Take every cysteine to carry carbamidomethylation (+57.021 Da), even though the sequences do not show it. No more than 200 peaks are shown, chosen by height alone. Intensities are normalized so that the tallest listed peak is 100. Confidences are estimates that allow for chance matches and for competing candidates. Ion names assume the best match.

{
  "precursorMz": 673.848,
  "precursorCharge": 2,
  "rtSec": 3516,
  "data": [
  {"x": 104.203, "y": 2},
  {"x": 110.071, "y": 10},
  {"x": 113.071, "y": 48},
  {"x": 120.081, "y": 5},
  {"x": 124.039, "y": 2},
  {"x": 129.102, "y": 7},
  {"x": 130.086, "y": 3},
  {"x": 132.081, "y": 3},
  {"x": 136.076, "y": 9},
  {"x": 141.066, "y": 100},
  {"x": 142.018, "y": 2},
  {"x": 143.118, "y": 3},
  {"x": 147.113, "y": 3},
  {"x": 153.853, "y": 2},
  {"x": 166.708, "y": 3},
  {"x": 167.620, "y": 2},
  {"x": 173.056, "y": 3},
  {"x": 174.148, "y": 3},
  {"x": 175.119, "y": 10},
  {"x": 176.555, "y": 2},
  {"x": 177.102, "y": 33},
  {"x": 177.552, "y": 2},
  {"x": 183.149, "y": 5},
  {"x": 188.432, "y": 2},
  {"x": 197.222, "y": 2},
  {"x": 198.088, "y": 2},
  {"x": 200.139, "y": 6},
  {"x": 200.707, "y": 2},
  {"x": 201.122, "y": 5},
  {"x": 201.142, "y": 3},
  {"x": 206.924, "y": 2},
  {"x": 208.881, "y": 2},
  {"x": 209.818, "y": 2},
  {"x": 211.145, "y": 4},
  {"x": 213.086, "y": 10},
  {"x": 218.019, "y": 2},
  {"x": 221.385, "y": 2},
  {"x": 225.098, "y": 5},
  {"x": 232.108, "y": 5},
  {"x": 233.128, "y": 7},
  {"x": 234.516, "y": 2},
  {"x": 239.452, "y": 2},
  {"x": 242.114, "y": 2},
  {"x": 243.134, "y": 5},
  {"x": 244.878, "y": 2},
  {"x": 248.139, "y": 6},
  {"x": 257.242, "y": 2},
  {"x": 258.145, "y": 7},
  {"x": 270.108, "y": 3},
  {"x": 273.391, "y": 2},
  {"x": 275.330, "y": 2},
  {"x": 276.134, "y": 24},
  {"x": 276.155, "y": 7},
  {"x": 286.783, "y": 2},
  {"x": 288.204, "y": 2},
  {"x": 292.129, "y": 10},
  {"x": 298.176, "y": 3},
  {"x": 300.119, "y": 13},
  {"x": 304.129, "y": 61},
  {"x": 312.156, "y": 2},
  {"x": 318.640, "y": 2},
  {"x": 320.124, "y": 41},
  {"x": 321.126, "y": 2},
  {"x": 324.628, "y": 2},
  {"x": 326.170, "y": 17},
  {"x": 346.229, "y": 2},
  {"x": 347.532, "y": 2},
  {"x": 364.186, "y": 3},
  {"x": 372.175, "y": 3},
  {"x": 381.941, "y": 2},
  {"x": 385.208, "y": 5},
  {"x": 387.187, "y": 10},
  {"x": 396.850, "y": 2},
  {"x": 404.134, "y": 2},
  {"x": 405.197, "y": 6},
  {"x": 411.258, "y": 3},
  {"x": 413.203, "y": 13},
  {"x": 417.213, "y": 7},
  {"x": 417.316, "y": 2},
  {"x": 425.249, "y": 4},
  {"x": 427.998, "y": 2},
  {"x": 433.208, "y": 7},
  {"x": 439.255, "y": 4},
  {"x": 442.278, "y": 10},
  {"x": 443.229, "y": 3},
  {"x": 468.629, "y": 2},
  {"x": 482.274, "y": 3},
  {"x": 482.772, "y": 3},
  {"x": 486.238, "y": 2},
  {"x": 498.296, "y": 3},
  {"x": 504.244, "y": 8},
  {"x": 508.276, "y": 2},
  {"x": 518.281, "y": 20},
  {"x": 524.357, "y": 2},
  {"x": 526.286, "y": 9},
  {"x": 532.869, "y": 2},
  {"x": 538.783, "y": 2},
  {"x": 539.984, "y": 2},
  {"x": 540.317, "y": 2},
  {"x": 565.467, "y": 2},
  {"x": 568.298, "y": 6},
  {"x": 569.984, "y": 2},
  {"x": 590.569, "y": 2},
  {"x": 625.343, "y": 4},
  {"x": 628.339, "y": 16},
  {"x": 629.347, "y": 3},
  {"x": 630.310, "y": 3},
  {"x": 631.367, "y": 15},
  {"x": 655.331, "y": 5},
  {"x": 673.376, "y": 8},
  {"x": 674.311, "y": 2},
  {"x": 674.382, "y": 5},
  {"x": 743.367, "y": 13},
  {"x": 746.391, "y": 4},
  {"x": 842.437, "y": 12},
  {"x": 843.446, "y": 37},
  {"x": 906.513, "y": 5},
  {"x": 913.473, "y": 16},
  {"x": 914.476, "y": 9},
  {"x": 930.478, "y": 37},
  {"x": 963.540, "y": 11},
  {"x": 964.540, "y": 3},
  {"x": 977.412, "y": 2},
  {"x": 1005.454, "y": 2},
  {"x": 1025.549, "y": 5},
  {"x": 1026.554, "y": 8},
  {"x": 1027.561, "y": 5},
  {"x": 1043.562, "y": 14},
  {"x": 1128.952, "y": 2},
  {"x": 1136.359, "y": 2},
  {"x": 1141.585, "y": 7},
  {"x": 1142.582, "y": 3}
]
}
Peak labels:
ion	m/z
y1 +K	147.113
y2 +E	276.155
y3 +E	405.197
y4 +L	518.281
y5 +I	631.367
y6 +D	746.391
y7 +P	843.446
y8 +S	930.478
y9 +L	1043.562
b1 +(carb)-P	141.066
b2 +Y	304.129
b3 +L	417.213
b4 +S	504.244
y1-H2O	129.102
y1-NH3	130.086
y2-H2O	258.145
y3-H2O	387.187
y9-H2O	1025.549
b4-H2O	486.238
a1	113.071
a2	276.134
int(LS)	201.122
int(PD)	213.086
int(LE)	243.134
int(LSP)	298.176
int(SPD)	300.119
int(PDI)	326.170
int(YLS)	364.186
int(LEE)	372.175
int(LSPD)	413.203
int(PDIL)	439.255
int(PDILE)	568.298
imm Y	136.076
Peptide: (carb)-PYLSPDILEEK
Confidence: almost certain, 99%
Chemical formula: C61H95N13O21; Theoretical neutral mass: 1345.6765 Da; Share of listed intensity explained: 53%; Taxon: Homo sapiens

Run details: Source species: Homo sapiens. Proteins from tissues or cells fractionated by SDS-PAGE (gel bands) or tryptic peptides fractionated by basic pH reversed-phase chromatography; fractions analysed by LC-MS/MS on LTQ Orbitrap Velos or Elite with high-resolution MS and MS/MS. Sample conditions: clinical group: histologically normal; time: adult; material: lung; extract: basic reversed-phase peptide fractionation; method: basic reversed-phase fractionation, LTQ Orbitrap Velos; fraction: 04. Protease for the digest: trypsin. Dissociation method: HCD.